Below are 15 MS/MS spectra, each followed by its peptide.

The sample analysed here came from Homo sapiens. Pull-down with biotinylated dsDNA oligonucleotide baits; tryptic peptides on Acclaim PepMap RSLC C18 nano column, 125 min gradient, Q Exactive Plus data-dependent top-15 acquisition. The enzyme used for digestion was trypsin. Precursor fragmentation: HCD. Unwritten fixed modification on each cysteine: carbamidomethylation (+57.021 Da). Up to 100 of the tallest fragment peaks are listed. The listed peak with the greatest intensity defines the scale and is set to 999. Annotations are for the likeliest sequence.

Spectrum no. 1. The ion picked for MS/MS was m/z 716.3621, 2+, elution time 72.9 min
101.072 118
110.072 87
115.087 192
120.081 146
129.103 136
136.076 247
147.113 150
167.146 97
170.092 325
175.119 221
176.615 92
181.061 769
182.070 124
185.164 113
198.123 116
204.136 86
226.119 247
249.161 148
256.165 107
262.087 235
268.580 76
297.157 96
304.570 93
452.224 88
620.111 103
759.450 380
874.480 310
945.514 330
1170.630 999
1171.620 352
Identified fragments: y(1) +R (175.119), y(7) (759.450), y(8) +D (874.480), y(9) +A (945.514), y(11) +PQ (1170.630), b(2) +NM(ox) (262.087), internal PQA (297.157), immonium Q (101.072)
Candidate: NM(ox)PQADAMVLVAR [90%]

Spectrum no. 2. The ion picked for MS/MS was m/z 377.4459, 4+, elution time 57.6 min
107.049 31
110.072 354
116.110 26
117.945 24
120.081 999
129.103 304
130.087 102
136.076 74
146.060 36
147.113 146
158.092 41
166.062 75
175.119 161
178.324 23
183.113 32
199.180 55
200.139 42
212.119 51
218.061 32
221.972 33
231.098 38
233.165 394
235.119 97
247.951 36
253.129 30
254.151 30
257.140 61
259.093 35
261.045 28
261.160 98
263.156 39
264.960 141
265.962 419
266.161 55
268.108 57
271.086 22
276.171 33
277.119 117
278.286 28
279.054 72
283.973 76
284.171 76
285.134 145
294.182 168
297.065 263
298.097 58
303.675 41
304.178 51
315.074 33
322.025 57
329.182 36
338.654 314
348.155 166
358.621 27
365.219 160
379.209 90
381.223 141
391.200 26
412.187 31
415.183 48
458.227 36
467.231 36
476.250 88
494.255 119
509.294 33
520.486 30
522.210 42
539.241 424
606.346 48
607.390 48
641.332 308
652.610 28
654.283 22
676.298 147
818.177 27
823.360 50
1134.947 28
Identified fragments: y(1) +R (175.119), y(3) +GF (379.209), y(4) +C (539.241), y(5) +H (676.298), y(5)^2+ (338.654), y(6) +F (823.360), y(6)^2+ (412.187), b(2) +AK (200.139), b(3) +E (329.182), b(4) +E (458.227), y(1)-NH3 (158.092), y(2)-H2O (304.178), y(4)-NH3 (522.210), b(2)-NH3 (183.113), b(8)-NH3^2+ (476.250), immonium H (110.072), immonium F (120.081)
Candidate: AKEELIFHCGFR [99%]

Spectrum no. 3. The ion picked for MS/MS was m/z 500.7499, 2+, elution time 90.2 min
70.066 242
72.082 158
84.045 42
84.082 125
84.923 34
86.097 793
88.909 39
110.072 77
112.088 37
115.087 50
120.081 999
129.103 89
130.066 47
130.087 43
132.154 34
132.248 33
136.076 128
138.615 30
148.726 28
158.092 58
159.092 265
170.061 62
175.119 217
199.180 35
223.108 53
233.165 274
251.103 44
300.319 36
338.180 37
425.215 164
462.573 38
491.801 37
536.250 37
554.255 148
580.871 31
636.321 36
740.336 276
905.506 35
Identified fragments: y(1) +R (175.119), y(2) +Y (338.180), y(3) +S (425.215), y(4) +E (554.255), y(5) +W (740.336), y(1)-NH3 (158.092), y(4)-H2O (536.250), a(2) (233.165), internal SY-CO (223.108), internal SY (251.103), immonium E-H2O (84.045), immonium L/I (86.097), immonium R-NH3 (112.088), immonium F (120.081), immonium Y (136.076), immonium W (159.092)
Candidate: FLWESYR [99%]

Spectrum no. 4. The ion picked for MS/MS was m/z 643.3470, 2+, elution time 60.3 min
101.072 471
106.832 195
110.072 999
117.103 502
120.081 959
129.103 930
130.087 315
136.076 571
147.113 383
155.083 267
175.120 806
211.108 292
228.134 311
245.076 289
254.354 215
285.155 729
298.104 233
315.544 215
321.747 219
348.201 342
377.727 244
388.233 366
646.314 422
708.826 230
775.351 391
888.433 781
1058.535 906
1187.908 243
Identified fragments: y(1) +R (175.120), y(4) +AAA (388.233), y(6) +EE (646.314), y(7) +E (775.351), y(8) +L (888.433), y(10) +GL (1058.535), b(2) +VQ (228.134), b(3) +G (285.155), b(2)-NH3 (211.108), immonium Q (101.072)
Candidate: VQGLLEEEAAAR [99%]

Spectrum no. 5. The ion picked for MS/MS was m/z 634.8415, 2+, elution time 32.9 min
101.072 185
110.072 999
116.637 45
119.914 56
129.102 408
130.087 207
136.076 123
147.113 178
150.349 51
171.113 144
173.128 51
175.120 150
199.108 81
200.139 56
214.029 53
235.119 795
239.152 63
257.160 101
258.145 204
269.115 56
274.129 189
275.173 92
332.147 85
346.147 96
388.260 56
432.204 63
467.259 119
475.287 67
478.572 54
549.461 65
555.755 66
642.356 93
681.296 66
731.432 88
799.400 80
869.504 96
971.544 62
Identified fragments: y(1) +K (147.113), y(2) +Q (275.173), y(3) +I (388.260), y(4) +S (475.287), y(8)^2+ (467.259), b(2) +HP (235.119), b(6) (681.296), y(1)-H2O (129.102), y(1)-NH3 (130.087), y(2)-H2O (257.160), y(2)-NH3 (258.145), b(6)-H2O^2+ (332.147), b(8)-H2O^2+ (432.204), internal PT-CO (171.113), internal PT (199.108), immonium Q (101.072), immonium H (110.072)
Candidate: HPTPTM(ox)LSIQK [99%]

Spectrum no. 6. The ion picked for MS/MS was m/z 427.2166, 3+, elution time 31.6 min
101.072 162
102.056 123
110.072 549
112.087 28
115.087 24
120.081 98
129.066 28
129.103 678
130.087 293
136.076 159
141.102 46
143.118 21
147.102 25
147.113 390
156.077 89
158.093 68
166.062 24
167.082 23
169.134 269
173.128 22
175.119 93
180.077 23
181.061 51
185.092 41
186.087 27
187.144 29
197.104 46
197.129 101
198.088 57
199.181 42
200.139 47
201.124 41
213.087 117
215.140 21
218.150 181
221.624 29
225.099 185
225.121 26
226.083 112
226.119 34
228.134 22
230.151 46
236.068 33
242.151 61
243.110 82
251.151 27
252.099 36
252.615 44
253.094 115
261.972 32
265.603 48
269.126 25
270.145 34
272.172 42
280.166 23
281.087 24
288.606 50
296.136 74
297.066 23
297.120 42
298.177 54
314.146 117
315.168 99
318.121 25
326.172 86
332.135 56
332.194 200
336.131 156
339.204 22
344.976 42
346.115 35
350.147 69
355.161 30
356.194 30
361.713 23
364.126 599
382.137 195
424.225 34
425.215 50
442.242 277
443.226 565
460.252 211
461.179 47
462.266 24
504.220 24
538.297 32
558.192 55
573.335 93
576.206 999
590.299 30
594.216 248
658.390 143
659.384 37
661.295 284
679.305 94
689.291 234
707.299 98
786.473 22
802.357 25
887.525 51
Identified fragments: y(1) +K (147.113), y(2) +A (218.150), y(3) +N (332.194), y(4) +Q (460.252), y(5) +I (573.335), b(3) +EDH (382.137), b(5) +PD (594.216), b(6) +L (707.299), y(1)-H2O (129.103), y(1)-NH3 (130.087), y(2)-H2O (200.139), y(2)-NH3 (201.124), y(3)-NH3 (315.168), y(4)-H2O (442.242), y(4)-NH3 (443.226), b(3)-H2O (364.126), b(4)-H2O (461.179), b(5)-H2O (576.206), b(5)-H2O^2+ (288.606), b(6)-H2O (689.291), a(1) (102.056), a(6) (679.305), internal NA-CO (158.093), internal PD-CO (185.092), internal NA (186.087), internal PD (213.087), internal DH-CO (225.099), internal IQ (242.151), internal QN (243.110), internal DH (253.094), internal QNA (314.146), internal PDL (326.172), internal DHP (350.147), internal IQN (356.194), immonium Q (101.072), immonium H (110.072)
Candidate: EDHPDLIQNAK [99%]

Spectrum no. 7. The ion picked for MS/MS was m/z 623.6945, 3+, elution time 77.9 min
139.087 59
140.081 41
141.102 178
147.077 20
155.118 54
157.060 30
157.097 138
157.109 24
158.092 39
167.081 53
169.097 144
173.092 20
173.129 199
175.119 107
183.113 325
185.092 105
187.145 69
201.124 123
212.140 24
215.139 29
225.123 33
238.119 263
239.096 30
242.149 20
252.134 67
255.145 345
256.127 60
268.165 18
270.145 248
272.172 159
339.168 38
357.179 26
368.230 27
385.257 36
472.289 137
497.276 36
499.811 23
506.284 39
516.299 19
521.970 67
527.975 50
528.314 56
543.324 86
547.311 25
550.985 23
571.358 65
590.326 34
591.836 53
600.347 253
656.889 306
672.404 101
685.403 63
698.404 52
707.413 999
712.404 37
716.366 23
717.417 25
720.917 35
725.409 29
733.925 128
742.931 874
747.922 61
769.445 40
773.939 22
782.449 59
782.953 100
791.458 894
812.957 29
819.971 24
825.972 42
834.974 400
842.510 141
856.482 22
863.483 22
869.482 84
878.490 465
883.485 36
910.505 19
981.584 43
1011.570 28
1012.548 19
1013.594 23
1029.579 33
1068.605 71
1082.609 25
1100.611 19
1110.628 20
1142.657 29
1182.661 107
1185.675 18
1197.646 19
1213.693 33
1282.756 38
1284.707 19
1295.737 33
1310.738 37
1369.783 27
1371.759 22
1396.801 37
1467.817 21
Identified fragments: y(1) +R (175.119), y(2) +P (272.172), y(3) +L (385.257), y(4) +S (472.289), y(5) +V (571.358), y(6) +T (672.404), y(8) +VA (842.510), y(9)^2+ +R (499.811), y(10)^2+ +S (543.324), y(11)^2+ +N (600.347), y(12)^2+ +L (656.889), y(13)^2+ +T (707.413), y(14)^2+ +A (742.931), y(15)^2+ +P (791.458), y(15)^3+ (527.975), y(16)^2+ +S (834.974), y(17)^2+ +S (878.490), b(2) +LS (201.124), y(1)-H2O (157.109), y(1)-NH3 (158.092), y(2)-NH3 (255.145), y(3)-NH3 (368.230), y(9)-NH3 (981.584), y(11)-NH3 (1182.661), y(11)-NH3^2+ (591.836), y(12)-NH3 (1295.737), y(13)-NH3 (1396.801), y(13)-H2O^2+ (698.404), y(14)-NH3 (1467.817), y(14)-H2O^2+ (733.925), y(15)-H2O^2+ (782.449), y(15)-NH3^2+ (782.953), y(16)-H2O^2+ (825.972), y(17)-H2O^2+ (869.482), b(2)-H2O (183.113), b(3)-H2O (270.145), b(12)-H2O^2+ (590.326), a(2) (173.129), internal PA-CO (141.102), internal SP-CO (157.097), internal SP-H2O (167.081), internal PA (169.097), internal AT (173.092), internal SP (185.092), internal TL-CO (187.145), internal TL (215.139), internal SPA-H2O (238.119), internal SPA (256.127), internal SPAT (357.179), internal PATLN (497.276), y(15)^3+ iso1 (528.314)
Candidate: LSSPATLNSRVATVSLPR [99%]

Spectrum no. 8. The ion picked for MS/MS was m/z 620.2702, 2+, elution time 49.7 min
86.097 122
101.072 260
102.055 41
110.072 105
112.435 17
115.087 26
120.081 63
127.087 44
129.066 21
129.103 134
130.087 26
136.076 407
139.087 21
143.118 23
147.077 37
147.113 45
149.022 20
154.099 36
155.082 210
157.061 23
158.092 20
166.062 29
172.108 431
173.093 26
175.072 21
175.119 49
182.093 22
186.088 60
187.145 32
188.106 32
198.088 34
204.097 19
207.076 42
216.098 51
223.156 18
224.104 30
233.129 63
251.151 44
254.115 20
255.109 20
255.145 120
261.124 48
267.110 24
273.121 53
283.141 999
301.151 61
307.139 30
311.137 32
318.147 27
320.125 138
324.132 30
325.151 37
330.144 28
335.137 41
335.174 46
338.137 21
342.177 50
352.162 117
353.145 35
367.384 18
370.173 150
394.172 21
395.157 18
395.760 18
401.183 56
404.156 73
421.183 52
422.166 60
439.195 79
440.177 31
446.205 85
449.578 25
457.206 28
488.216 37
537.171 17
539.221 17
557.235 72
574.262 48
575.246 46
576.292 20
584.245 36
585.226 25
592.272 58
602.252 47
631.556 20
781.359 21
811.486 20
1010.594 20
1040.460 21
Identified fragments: y(1) +K (147.113), y(2) +C (307.139), y(3) +S (394.172), b(3) +SAN (273.121), b(4) +G (330.144), y(1)-H2O (129.103), y(1)-NH3 (130.087), y(5)-NH3 (576.292), b(3)-H2O (255.109)
Candidate: SANGSDDKASCK [90%]

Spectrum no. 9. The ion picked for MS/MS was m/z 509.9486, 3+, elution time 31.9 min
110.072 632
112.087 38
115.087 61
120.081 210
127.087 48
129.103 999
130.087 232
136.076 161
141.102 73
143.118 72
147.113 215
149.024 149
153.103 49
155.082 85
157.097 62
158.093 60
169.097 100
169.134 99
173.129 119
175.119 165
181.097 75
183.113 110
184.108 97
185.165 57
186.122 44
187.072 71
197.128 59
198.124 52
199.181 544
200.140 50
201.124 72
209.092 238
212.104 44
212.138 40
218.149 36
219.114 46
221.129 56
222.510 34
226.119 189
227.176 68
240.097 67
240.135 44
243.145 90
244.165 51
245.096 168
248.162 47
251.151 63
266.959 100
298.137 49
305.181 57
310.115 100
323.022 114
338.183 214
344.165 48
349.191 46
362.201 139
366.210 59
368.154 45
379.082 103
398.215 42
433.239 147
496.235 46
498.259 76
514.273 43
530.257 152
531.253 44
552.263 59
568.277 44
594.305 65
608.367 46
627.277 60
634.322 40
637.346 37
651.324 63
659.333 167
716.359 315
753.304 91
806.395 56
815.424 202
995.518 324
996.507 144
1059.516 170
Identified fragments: y(1) +K (147.113), y(2) +T (248.162), y(3) +G (305.181), y(4) +G (362.201), y(5) +A (433.239), y(7) +PE (659.333), y(8) +G (716.359), y(9) +V (815.424), y(11) +PM(ox) (1059.516), y(11)^2+ (530.257), y(12)^2+ +K (594.305), y(13)^2+ +N (651.324), b(2) +LI (227.176), y(1)-H2O (129.103), y(1)-NH3 (130.087), y(11)-CH4SO (995.518), y(11)-CH4SO^2+ (498.259), a(2) (199.181), internal PEA (298.137), internal PM(ox)V (344.165), internal PM(ox)VGPE (627.277)
Candidate: LINKPM(ox)VGPEAGGTK [99%]

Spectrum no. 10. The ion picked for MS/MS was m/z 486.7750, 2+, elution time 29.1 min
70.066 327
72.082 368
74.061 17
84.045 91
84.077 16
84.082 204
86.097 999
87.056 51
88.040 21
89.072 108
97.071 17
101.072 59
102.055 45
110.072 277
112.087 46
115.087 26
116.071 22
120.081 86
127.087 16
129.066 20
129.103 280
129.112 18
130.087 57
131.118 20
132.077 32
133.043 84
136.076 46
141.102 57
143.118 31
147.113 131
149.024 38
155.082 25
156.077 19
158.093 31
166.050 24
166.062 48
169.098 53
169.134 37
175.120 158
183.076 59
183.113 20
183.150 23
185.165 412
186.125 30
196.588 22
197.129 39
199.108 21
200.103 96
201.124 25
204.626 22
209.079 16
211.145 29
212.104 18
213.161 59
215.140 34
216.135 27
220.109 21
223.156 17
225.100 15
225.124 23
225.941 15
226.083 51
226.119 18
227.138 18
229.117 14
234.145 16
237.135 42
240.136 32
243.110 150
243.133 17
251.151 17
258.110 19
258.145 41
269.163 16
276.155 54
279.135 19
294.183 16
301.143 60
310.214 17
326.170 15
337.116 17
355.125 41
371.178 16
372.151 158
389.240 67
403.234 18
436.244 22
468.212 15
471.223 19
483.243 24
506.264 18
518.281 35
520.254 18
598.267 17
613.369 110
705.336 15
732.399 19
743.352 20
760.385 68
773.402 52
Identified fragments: y(1) +K (147.113), y(2) +E (276.155), y(3) +I (389.240), y(4) +E (518.281), y(6) +NQ (760.385), b(2) +LV (213.161), y(1)-H2O (129.103), y(1)-NH3 (130.087), y(2)-H2O (258.145), y(6)-NH3 (743.352), a(2) (185.165), internal NQE (372.151), internal VNQE (471.223), immonium V (72.082), immonium E-H2O (84.045), immonium K-NH3 (84.082), immonium L/I (86.097), immonium N (87.056), immonium Q (101.072), immonium E (102.055)
Candidate: LVNQEIEK [98%]

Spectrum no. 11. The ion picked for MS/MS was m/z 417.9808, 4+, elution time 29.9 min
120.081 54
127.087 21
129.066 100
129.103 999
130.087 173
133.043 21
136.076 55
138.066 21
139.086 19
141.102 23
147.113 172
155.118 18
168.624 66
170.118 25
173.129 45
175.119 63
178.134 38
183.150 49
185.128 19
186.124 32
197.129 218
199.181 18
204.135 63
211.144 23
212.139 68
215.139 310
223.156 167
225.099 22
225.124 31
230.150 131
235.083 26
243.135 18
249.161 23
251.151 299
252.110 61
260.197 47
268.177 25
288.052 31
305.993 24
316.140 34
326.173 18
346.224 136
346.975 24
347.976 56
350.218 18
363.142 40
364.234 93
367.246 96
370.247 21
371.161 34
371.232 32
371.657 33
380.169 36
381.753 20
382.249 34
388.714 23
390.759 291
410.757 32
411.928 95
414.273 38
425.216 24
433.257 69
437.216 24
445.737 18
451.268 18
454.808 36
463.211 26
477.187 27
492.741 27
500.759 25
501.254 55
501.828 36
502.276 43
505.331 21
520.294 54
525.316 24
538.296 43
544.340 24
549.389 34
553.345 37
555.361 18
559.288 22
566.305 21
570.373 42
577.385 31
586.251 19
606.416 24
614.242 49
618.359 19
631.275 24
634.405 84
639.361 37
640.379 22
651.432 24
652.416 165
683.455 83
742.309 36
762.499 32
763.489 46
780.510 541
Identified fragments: y(1) +K (147.113), y(2) +L (260.197), y(4) +HQ (525.316), y(5) +N (639.361), y(6)^2+ +H (388.714), y(7)^2+ +N (445.737), y(9)^2+ +LQ (566.305), b(2) +HL (251.151), b(3) +I (364.234), b(4) +S (451.268), b(5) +S (538.296), y(1)-H2O (129.103), y(1)-NH3 (130.087), y(3)-H2O (370.247), y(3)-NH3 (371.232), y(7)-NH3^2+ (437.216), y(8)-NH3^2+ (501.254), b(3)-H2O (346.224), b(4)-H2O (433.257), b(5)-H2O (520.294), a(2) (223.156), internal QNH (380.169)
Candidate: HLISSLQNHNHQLK [99%]

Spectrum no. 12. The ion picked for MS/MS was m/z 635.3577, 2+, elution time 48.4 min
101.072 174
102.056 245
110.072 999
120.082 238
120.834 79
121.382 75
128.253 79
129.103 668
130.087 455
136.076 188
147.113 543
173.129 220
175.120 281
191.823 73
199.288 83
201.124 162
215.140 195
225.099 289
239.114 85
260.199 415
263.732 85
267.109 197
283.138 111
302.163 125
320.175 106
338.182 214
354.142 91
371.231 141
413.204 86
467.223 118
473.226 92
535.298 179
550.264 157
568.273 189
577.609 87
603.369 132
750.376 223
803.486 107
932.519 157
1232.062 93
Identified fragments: y(1) +K (147.113), y(2) +L (260.199), y(5) +TIE (603.369), y(7) +TV (803.486), y(8) +E (932.519), y(9)^2+ +H (535.298), b(2) +LS (201.124), b(3) +H (338.182), b(4) +E (467.223), b(5) +T (568.273), y(1)-H2O (129.103), y(1)-NH3 (130.087), y(3)-H2O (371.231), b(3)-H2O (320.175), b(5)-H2O (550.264), b(7)-H2O (750.376), a(2) (173.129), internal TI (215.140), internal SH (225.099), internal HE-CO (239.114), internal HE (267.109), internal SHE (354.142), immonium E (102.056), immonium H (110.072)
Candidate: LSHETVTIELK [99%]

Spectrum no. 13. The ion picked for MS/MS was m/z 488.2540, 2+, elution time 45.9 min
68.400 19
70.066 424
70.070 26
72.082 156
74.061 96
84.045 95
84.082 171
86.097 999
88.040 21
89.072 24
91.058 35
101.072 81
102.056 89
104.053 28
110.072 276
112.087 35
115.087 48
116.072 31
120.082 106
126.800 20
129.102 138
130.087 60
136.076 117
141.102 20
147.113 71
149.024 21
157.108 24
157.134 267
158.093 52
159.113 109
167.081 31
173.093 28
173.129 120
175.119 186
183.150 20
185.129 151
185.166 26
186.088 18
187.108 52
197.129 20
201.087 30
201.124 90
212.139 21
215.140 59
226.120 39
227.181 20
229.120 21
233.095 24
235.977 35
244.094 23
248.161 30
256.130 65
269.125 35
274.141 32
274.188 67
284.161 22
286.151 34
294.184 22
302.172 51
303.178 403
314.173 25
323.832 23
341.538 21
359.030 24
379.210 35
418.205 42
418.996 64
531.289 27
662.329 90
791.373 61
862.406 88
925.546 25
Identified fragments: y(1) +R (175.119), y(2) +Q (303.178), y(3) +D (418.205), y(4) +L (531.289), y(5) +M (662.329), y(6) +E (791.373), y(7) +A (862.406), b(2) +LA (185.129), b(3) +E (314.173), y(1)-H2O (157.108), y(1)-NH3 (158.093), y(2)-NH3 (286.151), a(2) (157.134), internal AE-CO (173.093), internal AE (201.087), internal LD-CO (201.124), internal LD (229.120), internal DQ (244.094), immonium E-H2O (84.045), immonium L/I (86.097), immonium D (88.040), immonium Q (101.072), immonium E (102.056), immonium M (104.053), immonium R-NH3 (112.087)
Candidate: LAEMLDQR [99%]

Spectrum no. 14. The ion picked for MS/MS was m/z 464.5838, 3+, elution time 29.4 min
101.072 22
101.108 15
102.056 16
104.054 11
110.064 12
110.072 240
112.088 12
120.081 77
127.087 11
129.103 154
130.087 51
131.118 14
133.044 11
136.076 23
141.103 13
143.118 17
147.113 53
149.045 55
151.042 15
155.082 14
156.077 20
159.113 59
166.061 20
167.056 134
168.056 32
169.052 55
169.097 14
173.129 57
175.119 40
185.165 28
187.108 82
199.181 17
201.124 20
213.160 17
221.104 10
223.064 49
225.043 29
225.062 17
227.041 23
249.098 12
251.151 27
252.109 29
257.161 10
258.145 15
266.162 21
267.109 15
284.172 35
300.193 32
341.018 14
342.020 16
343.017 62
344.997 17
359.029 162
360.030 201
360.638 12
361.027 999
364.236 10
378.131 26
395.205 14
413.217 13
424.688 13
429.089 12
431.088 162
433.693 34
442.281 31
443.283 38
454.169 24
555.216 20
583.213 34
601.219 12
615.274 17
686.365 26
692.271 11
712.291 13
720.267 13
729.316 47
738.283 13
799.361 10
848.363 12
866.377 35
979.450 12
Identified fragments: y(1) +K (147.113), y(2) +H (284.172), y(3) +E (413.217), y(5) +SD (615.274), y(6) +N (729.316), y(7) +H (866.377), y(7)^2+ (433.693), b(2) +LS (201.124), b(3) +V (300.193), y(1)-H2O (129.103), y(1)-NH3 (130.087), y(2)-H2O (266.162), y(3)-H2O (395.205), y(6)-NH3 (712.291), y(7)-H2O (848.363), y(7)-H2O^2+ (424.688), a(2) (173.129), immonium K (101.108), immonium E (102.056), immonium H (110.072)
Candidate: LSVLIHNSDEHK [99%]

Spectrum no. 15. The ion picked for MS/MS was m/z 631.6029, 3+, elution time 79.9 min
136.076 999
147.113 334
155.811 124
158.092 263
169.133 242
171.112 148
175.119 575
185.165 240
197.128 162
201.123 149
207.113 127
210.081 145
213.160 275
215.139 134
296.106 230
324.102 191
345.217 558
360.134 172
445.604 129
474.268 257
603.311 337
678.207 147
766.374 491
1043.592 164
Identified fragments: y(1) +R (175.119), y(4) +EAV (474.268), y(5) +E (603.311), y(6) +Y (766.374), b(3) +AQC (360.134), y(1)-NH3 (158.092), internal AV (171.112), internal CY-CO (296.106), internal CY (324.102), immonium Y (136.076)
Candidate: AQCYMDTEQYEEAVR [90%]